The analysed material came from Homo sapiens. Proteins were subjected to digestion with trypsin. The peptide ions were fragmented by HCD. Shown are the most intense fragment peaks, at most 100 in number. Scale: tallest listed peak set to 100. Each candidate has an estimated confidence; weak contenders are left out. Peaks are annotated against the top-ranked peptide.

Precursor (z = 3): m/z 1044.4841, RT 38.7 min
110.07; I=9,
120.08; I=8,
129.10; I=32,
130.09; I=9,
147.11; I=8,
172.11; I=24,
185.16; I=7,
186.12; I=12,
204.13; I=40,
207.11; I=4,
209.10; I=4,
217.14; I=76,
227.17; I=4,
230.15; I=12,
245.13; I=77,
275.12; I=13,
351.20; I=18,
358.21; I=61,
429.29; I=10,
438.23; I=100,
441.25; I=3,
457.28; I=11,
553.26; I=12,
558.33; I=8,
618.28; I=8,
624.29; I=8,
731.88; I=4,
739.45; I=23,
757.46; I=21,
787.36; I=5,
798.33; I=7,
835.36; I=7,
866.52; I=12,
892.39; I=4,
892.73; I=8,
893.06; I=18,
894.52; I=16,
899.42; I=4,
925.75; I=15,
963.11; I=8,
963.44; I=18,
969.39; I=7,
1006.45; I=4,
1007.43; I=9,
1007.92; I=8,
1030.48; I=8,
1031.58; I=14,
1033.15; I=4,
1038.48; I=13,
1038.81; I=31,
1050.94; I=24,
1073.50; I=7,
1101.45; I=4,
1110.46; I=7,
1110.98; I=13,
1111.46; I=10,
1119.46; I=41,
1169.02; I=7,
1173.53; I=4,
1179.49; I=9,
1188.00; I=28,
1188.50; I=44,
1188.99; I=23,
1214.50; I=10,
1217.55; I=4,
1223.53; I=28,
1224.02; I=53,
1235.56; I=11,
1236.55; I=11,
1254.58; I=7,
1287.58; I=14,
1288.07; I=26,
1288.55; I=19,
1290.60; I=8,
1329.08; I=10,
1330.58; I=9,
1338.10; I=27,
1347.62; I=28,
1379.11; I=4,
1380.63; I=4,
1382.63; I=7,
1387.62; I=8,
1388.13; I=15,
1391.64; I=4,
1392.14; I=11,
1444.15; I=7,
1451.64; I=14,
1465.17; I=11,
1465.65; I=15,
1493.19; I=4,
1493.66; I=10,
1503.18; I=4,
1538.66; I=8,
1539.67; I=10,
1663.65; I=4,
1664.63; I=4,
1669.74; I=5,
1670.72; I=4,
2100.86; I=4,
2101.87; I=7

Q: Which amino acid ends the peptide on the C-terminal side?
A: The residue is lysine (K).

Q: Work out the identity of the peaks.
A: 438.23 = y4, 245.13 = b2, 217.14 = a2, 358.21 = b3, 1188.50 = y20++ iso1, 1119.46 = y19++, 204.13 = y2, 129.10 = y1-H2O, 1038.81 = precursor-NH3+++, 1223.53 = y21++, 1188.00 = y20++, 1347.62 = b23++, 1338.10 = y23++, 1050.94 = y18++, 739.45 = b7-H2O, 757.46 = b7, 963.44 = y25+++ iso1, 351.20 = y3, 894.52 = b8, 1388.13 = y24++ iso1, 1031.58 = b9, 1451.64 = y12, 1287.58 = y22++, 275.12 = HH internal, 1038.48 = precursor-H2O+++, 866.52 = a8, 186.12 = y2-H2O, 230.15 = TK internal, 553.26 = y5, 1235.56 = y10, 457.28 = b4, 1539.67 = y13 iso1, 1329.08 = y23-H2O++, 429.29 = a4, 1214.50 = y21-H2O++, 110.07 = immonium H, 130.09 = y1-NH3, 1179.49 = y20-NH3++, 1007.43 = y17++, 618.28 = y10++, 558.33 = b5, 624.29 = y6, 120.08 = immonium F, 1387.62 = y24++, 147.11 = y1, 1030.48 = b18++, 963.11 = y25+++, 1538.66 = y13, 1254.58 = b21++, 835.36 = y14++, 1444.15 = y25++, 2101.87 = y18 iso1, 1110.46 = y19-H2O++, 1382.63 = b24-NH3++, 787.36 = y7, 731.88 = b13++, 2100.86 = y18, 1217.55 = y10-H2O, 1379.11 = y24-NH3++, 227.17 = LL internal, 1493.19 = b26++, 209.10 = AH internal

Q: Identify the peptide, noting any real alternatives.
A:
1) MLLVTKAHHSSQEMSSEYREYADSFGK (very high, 99%)